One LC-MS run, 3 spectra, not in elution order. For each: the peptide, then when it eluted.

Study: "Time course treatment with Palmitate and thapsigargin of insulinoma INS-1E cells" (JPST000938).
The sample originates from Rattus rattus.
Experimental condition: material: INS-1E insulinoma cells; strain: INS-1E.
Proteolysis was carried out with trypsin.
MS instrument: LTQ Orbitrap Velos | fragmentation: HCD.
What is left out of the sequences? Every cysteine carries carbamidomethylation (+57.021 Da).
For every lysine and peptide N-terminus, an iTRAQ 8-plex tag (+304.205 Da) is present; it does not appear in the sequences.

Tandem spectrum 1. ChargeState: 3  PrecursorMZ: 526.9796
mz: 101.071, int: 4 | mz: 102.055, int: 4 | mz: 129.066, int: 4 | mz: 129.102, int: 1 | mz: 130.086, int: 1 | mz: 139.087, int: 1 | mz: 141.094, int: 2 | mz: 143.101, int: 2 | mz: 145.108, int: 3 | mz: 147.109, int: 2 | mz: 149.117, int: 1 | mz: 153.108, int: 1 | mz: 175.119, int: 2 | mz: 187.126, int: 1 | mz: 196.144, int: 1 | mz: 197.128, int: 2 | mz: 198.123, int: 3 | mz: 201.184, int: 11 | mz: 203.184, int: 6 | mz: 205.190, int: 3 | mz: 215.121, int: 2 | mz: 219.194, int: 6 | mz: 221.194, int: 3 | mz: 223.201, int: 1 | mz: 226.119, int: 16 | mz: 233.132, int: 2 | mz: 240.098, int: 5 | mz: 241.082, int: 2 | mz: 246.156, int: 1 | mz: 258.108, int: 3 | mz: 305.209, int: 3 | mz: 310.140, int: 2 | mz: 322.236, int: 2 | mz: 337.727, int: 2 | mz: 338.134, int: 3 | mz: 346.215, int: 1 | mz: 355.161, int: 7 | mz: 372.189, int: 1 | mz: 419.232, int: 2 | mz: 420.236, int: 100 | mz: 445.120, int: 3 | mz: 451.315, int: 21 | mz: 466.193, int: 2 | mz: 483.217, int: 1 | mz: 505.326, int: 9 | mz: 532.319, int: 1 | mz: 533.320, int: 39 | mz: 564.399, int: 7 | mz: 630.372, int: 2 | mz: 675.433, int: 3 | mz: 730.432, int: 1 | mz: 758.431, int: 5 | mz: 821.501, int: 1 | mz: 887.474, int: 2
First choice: DIPQEQLK, probability 99%
Interpreted peaks:
451.32  y(1) +K
564.40  y(2) +L
821.50  y(4) +EQ
420.24  b(1) +D
533.32  b(2) +I
630.37  b(3) +P
758.43  b(4) +Q
887.47  b(5) +E
675.43  y(3)-NH3
505.33  a(2)
730.43  a(4)
198.12  internal PQ-CO
226.12  internal PQ
240.10  internal QE-H2O
258.11  internal QE
355.16  internal PQE
483.22  internal PQEQ
101.07  Q immonium
102.06  E immonium
305.21  whole tag
RT: 44.6 min

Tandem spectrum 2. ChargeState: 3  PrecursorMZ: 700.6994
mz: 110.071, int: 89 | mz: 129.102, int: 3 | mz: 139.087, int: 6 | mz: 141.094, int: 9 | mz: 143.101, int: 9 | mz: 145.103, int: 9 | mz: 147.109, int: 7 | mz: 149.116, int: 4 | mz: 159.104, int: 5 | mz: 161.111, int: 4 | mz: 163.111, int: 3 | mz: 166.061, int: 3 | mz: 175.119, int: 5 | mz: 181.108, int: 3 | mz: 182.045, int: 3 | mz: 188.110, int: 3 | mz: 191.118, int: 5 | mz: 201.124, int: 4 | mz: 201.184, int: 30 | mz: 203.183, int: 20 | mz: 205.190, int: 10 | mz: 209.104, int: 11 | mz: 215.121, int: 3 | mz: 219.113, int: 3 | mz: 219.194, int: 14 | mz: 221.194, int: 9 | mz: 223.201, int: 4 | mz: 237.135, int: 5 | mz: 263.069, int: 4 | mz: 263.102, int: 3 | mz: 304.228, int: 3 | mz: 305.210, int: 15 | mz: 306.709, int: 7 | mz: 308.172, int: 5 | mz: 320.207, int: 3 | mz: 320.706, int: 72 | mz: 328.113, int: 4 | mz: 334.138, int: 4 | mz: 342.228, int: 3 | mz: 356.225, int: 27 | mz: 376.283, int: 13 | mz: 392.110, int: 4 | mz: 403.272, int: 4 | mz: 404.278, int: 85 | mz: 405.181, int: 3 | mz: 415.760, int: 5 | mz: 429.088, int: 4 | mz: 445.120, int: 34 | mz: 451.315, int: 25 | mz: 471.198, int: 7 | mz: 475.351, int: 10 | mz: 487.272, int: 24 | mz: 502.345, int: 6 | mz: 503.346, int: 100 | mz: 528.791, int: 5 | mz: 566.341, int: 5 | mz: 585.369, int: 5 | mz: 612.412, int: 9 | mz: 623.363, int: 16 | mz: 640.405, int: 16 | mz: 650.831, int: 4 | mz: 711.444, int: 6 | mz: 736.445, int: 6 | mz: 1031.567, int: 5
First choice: VVHAFDM[+15.9949]EDLGDK, probability 99%
Interpreted peaks:
451.32  y(1) +K
566.34  y(2) +D
623.36  y(3) +G
736.45  y(4) +L
404.28  b(1) +V
503.35  b(2) +V
640.41  b(3) +H
320.71  b(3)(2+)
711.44  b(4) +A
356.23  b(4)(2+)
487.27  b(6)(2+) +FD
376.28  a(1)
475.35  a(2)
612.41  a(3)
181.11  internal HA-CO
191.12  internal AF-CO
209.10  internal HA
219.11  internal AF
237.14  internal VH
263.07  internal DM[+15.9949]
263.10  internal FD
308.17  internal VHA
334.14  internal AFD
392.11  internal DM[+15.9949]E
471.20  internal HAFD
110.07  H immonium
305.21  whole tag
RT: 56.6 min

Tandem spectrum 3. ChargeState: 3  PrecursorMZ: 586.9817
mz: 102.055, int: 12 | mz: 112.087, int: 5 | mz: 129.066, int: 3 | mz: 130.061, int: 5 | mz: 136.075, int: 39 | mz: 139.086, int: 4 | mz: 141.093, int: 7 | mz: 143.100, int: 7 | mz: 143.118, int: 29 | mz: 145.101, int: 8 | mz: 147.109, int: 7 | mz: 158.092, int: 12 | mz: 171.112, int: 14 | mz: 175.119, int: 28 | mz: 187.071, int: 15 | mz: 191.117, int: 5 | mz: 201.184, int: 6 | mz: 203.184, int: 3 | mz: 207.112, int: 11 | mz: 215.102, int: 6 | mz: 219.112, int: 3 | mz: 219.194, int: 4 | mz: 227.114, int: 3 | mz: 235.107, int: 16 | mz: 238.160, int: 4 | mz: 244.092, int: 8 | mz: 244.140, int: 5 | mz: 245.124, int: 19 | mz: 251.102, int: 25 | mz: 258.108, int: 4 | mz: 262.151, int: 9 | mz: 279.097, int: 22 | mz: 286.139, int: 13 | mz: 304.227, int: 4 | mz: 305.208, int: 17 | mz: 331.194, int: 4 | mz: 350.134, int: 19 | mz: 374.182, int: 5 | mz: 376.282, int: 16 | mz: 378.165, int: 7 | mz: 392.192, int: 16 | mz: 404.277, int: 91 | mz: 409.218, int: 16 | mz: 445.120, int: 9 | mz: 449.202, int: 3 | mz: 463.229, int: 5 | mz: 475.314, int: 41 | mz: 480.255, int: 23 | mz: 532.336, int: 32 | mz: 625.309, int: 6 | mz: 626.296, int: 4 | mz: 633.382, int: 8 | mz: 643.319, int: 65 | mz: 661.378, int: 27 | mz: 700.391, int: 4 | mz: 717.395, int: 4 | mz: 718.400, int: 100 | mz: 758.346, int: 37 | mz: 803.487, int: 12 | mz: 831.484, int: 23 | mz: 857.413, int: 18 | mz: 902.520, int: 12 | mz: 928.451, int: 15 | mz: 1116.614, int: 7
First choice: VAGEGLAVDYAFSR, probability 99%
Interpreted peaks:
175.12  y(1) +R
262.15  y(2) +S
409.22  y(3) +F
480.26  y(4) +A
643.32  y(5) +Y
758.35  y(6) +D
857.41  y(7) +V
928.45  y(8) +A
404.28  b(1) +V
475.31  b(2) +A
532.34  b(3) +G
661.38  b(4) +E
718.40  b(5) +G
831.48  b(6) +L
902.52  b(7) +A
1116.61  b(9) +VD
158.09  y(1)-NH3
244.14  y(2)-H2O
245.12  y(2)-NH3
392.19  y(3)-NH3
463.23  y(4)-NH3
625.31  y(5)-H2O
626.30  y(5)-NH3
700.39  b(5)-H2O
376.28  a(1)
633.38  a(4)
803.49  a(6)
129.07  internal AG
143.12  internal GL-CO
171.11  internal GL
187.07  internal GE
191.12  internal AF-CO
207.11  internal YA-CO
215.10  internal VD
219.11  internal AF
235.11  internal YA
244.09  internal GEG
251.10  internal DY-CO
258.11  internal AGE
279.10  internal DY
286.14  internal AVD
350.13  internal DYA
378.17  internal VDY
449.20  internal AVDY
102.06  E immonium
112.09  R-NH3 immonium
136.08  Y immonium
305.21  whole tag
RT: 68.4 min